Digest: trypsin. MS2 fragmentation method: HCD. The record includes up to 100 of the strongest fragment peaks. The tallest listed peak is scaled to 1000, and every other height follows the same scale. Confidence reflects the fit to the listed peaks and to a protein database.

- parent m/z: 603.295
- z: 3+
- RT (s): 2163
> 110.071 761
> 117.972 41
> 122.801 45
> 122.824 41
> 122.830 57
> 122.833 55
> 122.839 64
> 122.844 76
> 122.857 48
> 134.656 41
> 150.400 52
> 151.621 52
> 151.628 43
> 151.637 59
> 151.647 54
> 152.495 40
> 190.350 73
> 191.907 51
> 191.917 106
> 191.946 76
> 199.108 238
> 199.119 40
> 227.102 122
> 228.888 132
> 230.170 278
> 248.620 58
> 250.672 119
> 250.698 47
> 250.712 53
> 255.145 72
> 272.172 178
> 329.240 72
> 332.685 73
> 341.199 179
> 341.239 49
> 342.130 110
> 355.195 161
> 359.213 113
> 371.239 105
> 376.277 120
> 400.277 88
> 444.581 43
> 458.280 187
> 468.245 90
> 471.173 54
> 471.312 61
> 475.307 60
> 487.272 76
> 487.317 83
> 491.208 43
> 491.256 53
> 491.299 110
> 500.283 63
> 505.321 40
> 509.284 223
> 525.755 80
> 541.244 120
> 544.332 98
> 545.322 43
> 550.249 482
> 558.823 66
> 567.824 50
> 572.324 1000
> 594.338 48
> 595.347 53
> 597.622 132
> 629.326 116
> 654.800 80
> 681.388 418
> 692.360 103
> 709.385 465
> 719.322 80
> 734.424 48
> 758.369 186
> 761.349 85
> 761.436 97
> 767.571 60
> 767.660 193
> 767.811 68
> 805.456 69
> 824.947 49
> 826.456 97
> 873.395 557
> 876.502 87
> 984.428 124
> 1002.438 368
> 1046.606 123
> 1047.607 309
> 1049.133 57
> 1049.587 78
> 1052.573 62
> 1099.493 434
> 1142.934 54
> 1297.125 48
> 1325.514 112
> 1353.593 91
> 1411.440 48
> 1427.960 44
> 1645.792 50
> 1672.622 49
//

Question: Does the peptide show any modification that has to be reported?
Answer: Yep: a TMT 6/10/11-plex tag on the N-terminus.

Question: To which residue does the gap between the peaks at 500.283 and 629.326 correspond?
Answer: A gap of 129.043 fits glutamate (E), residue mass 129.043.

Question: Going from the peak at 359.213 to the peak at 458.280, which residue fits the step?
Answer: Observed difference: 99.067. Matching residue: valine (V). Residue mass: 99.068.

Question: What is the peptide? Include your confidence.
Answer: [TMT6plex]-EVNHPEDEEEVPR
Estimated confidence: firm
Also possible: none close

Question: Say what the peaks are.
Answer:
| m/z | ion |
|---|---|
| 110.071 | imm H |
| 199.108 | int(PE-CO) |
| 227.102 | int(PE) |
| 230.170 | cleaved tag |
| 255.145 | y2-NH3 |
| 272.172 | y2 |
| 342.130 | int(PED) |
| 355.195 | b4++ |
| 359.213 | b1 |
| 371.239 | y3 |
| 458.280 | b2 |
| 468.245 | b6++ |
| 471.173 | int(PEDE) |
| 500.283 | y4 |
| 525.755 | b7++ |
| 541.244 | y9-H2O++ |
| 544.332 | a3 |
| 550.249 | y9++ |
| 572.324 | b3 |
| 597.622 | parent-NH3+++ |
| 629.326 | y5 |
| 654.800 | b9++ |
| 681.388 | a4 |
| 692.360 | b4-NH3 |
| 709.385 | b4 |
| 719.322 | b10++ |
| 758.369 | y6 |
| 873.395 | y7 |
| 984.428 | y8-H2O |
| 1002.438 | y8 |
| 1099.493 | y9 |

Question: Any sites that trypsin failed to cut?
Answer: None.

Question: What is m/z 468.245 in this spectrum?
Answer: The signal at m/z 468.245 corresponds to b6++, namely the first 6 residues (EVNHPE), charge 2+.